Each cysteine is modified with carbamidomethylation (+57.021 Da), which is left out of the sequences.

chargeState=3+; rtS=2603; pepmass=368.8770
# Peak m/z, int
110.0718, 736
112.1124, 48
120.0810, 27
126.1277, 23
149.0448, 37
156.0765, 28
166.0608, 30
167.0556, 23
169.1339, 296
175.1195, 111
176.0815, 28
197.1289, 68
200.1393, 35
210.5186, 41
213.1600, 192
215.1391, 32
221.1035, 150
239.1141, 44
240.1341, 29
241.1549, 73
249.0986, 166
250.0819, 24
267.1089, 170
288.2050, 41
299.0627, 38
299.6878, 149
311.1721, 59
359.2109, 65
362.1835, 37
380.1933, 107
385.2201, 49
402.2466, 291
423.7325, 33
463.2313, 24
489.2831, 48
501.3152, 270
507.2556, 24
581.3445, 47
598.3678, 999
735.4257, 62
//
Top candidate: [+26.0157]-TLEHPVNIR, probability 85%
Modifications: an acetaldehyde adduct on the N-terminus
Precursor error: +0.4 ppm
Matched intensity: 86%
Backbone bonds with an ion: 8 of 8
Protein's organism: Clostridioides difficile
Observed mass: 1103.609 Da
Order not shown by the fragments: none
Identified fragments: 110.07 (H immonium); 169.13 (internal PV-CO); 175.12 (y1); 197.13 (internal PV); 213.16 (a2); 239.11 (internal EH-CO); 241.15 (b2); 249.10 (internal EH-H2O); 267.11 (internal EH); 288.21 (y2); 299.69 (y5++); 311.17 (internal PVN); 362.18 (internal LEH-H2O); 380.19 (internal LEH); 385.22 (y3-NH3); 402.25 (y3); 423.73 (y7-H2O++); 463.23 (internal EHPV); 489.28 (y8++); 501.32 (y4); 507.26 (b4); 581.34 (y5-NH3); 598.37 (y5); 735.43 (y6)

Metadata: Origin (species): Clostridioides difficile 630. Conditions of this sample: strain: 630; material: spores; extract: total spore proteins, urea 8 M. The protein sample was treated with trypsin for digestion. The fragmentation method was HCD, and the measurements were made on Q Exactive HF.